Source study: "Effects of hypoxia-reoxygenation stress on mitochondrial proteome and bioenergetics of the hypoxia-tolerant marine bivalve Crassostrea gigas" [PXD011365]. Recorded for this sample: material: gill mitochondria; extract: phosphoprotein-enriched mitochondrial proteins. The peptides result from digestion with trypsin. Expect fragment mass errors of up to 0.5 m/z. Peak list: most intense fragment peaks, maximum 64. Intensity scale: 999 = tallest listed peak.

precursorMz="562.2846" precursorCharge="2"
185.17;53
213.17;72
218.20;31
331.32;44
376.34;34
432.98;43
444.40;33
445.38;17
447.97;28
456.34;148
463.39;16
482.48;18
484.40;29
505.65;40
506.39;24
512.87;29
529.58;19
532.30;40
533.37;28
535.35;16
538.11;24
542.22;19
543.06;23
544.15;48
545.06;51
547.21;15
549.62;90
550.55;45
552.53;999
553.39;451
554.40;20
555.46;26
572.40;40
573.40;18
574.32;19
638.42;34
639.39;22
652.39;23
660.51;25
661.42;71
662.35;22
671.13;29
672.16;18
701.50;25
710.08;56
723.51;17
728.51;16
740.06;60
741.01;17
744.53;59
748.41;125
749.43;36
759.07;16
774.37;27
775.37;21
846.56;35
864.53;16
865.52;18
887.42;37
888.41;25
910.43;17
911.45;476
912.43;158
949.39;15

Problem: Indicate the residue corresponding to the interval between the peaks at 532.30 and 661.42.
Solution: The observed gap, 129.12, agrees with the residue mass of glutamate (E), 129.04.

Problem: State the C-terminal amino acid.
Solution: R, that is, arginine.

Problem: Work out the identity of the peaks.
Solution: y4+ (532.30) | y5+ (661.42) | y5++ (331.32) | y6+ (748.41) | y7+ (911.45) | y7++ (456.34) | y8++ (512.87) | b2+ (213.17) | b3+ (376.34) | a2+ (185.17) | y5+ isotope (662.35) | y6+ isotope (749.43) | y7+ isotope (912.43)

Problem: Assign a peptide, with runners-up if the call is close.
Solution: VLYSEDIER (99%)

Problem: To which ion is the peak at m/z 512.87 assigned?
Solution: m/z 512.87 corresponds to y8++, i.e. the last 8 residues (LYSEDIER), charge 2+.